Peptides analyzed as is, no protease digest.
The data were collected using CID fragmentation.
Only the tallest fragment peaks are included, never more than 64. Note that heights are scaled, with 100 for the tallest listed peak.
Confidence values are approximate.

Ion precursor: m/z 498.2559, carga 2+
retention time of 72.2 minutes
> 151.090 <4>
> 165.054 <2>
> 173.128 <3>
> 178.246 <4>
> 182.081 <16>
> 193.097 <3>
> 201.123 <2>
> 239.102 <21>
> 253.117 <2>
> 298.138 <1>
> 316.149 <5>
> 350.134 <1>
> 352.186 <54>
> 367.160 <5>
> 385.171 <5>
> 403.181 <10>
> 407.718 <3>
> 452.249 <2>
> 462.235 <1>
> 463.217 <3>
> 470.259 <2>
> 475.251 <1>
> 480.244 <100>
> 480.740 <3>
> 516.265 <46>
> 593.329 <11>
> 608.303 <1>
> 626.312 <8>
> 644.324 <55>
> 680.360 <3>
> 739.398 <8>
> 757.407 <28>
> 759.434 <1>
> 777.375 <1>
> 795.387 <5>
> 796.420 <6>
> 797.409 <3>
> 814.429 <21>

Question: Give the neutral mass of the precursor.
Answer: Applying (m/z − 1.00728) × 2 yields 994.497 Da.

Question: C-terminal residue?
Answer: Y, tyrosine.

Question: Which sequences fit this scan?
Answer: SIDSLQLGY, probability 0.99

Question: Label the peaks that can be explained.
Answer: 173.128 = a2; 182.081 = y1; 201.123 = b2; 239.102 = y2; 298.138 = b3-H2O; 316.149 = b3; 352.186 = y3; 385.171 = b4-H2O; 403.181 = b4; 462.235 = y4-H2O; 463.217 = y4-NH3; 480.244 = y4; 516.265 = b5; 593.329 = y5; 626.312 = b6-H2O; 644.324 = b6; 680.360 = y6; 739.398 = b7-H2O; 757.407 = b7; 777.375 = y7-H2O; 795.387 = y7; 796.420 = b8-H2O; 797.409 = b8-NH3; 814.429 = b8

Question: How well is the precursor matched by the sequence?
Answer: Using the theoretical m/z of 498.2558, one obtains an error of +0.1 ppm.

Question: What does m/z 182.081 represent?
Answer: The ion y1 gives the peak at m/z 182.081; it corresponds to the last residue (Y), charge 1+.

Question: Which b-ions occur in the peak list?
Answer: b2, b3, b4, b5, b6, b7 and b8.